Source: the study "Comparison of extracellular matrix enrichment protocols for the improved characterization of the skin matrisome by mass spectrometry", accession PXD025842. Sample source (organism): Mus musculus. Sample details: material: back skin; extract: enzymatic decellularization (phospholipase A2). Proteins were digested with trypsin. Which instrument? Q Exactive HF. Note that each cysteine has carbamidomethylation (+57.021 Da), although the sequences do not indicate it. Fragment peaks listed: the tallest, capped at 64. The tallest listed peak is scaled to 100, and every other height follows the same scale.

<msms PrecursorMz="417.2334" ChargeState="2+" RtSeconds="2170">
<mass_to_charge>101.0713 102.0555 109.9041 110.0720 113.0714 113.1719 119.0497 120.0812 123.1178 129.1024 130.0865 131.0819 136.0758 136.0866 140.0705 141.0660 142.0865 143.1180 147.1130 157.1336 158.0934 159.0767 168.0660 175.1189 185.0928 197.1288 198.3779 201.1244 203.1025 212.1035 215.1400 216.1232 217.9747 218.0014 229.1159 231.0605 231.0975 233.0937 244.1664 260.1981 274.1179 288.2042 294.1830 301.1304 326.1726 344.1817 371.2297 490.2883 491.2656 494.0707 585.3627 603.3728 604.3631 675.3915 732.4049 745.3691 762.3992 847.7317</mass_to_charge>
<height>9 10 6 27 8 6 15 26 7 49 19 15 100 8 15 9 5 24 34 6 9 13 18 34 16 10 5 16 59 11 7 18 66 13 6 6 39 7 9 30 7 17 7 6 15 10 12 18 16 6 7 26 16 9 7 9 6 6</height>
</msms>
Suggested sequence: TELTELK (99%)
Mods: none
Chemical formula: C36H64N8O14
Theoretical neutral mass: 832.4542 Da
Cleavages seen: 4 of 6
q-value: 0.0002
Protein: Keratin, type I cytoskeletal 28 (Krt28, A6BLY7)
Species: Mus musculus
Order not shown by the fragments: T1-E2, T4-E5
What each peak is: y1 147.11, y2 260.20, y4 490.29, y5 603.37, b2 231.10, b3 344.18, y1-H2O 129.10, y1-NH3 130.09, y3-H2O 371.23, y5-H2O 585.36, b3-H2O 326.17, a2 203.10, imm E 102.06